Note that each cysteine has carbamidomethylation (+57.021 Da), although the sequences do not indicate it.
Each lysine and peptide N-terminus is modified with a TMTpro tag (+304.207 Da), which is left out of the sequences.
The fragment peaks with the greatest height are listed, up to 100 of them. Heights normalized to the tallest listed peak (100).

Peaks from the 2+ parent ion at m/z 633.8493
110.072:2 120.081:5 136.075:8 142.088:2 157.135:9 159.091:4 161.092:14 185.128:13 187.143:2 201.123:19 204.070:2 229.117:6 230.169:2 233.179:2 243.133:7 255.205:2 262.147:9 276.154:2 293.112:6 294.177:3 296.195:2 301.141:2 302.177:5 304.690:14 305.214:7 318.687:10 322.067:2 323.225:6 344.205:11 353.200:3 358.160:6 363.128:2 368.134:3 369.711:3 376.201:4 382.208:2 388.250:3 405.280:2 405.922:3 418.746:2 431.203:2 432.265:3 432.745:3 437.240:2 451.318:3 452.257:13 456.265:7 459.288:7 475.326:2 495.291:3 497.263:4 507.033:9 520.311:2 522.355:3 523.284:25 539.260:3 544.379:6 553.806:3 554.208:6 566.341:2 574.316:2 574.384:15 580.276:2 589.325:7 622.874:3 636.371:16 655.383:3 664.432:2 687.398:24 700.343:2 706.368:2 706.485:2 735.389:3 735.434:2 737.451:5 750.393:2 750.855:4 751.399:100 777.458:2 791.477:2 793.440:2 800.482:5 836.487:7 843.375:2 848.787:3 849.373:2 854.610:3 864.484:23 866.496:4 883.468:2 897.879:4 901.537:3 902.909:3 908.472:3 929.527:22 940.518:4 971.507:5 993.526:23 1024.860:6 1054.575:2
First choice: M[Oxidation]ALDIEIAA - secure
PTMs: oxidation on M1 | Chemical formula: C49[13C]7H96N10[15N]2O18S | Bond coverage: 6 of 8 | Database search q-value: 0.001 | Measured neutral mass: 1265.684 Da | Cleavage: one end was not made by the enzyme
Explained peaks:
- 161.092: y2
- 305.214: whole tag
- 358.160: internal DIE
- 459.288: b2-CH4SO
- 495.291: a2
- 523.284: b2
- 636.371: b3
- 687.398: b4-CH4SO
- 751.399: b4
- 800.482: b5-CH4SO
- 836.487: a5
- 864.484: b5
- 929.527: b6-CH4SO
- 993.526: b6

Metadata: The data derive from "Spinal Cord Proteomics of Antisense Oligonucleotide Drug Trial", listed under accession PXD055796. The sample analysed here came from Homo sapiens. Sample details: run type: fraction series; material: spinal cord tissue; extract: high-pH reversed-phase peptide fraction; fraction: 56. Enzyme: trypsin. Precursors were fragmented using HCD; instrument: Orbitrap Astral.